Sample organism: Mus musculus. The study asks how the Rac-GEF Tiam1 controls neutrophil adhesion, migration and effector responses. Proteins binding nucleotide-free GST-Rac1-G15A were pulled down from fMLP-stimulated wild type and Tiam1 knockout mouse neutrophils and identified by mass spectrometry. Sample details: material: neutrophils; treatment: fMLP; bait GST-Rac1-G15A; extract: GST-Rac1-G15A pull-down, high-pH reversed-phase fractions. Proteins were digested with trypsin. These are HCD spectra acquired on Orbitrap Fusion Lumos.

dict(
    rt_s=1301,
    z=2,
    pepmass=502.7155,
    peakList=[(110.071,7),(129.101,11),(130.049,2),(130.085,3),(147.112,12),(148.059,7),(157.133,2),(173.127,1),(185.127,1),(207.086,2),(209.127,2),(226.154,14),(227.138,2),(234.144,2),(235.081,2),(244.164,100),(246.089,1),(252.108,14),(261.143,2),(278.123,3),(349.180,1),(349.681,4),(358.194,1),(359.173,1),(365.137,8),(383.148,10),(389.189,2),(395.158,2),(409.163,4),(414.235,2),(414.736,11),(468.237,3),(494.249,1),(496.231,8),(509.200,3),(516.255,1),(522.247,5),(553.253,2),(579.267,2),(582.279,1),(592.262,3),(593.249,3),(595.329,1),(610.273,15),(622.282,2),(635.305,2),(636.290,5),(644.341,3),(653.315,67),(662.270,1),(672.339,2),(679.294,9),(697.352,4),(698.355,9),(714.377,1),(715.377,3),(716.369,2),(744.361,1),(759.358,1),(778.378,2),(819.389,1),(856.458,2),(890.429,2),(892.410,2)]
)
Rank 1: HNMLGGC[Trioxidation]PK (prob. 0.90)
Mods: trioxidation on C7
Formula: C39H65N13O14S2
Intensity explained: 56%
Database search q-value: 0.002
From protein: Glutathione S-transferase class-mu 26 kDa isozyme (P08515)
Location: 79-87
Order taken from the database: H1-N2
Fragment annotation:
- y1 +K, 147.112
- y2 +P, 244.164
- y3 +C[Trioxidation], 395.158
- y5 +GG, 509.200
- y6 +L, 622.282
- b2 +HN, 252.108
- b3 +M, 383.148
- b4 +L, 496.231
- b5 +G, 553.253
- b6 +G, 610.273
- y1-H2O, 129.101
- y1-NH3, 130.085
- y2-H2O, 226.154
- y2-NH3, 227.138
- b2-NH3, 235.081
- b3-H2O, 365.137
- b6-H2O, 592.262
- b6-NH3, 593.249
- a4, 468.237
- a6, 582.279
- internal NM, 246.089
- internal NML, 359.173
- imm H, 110.071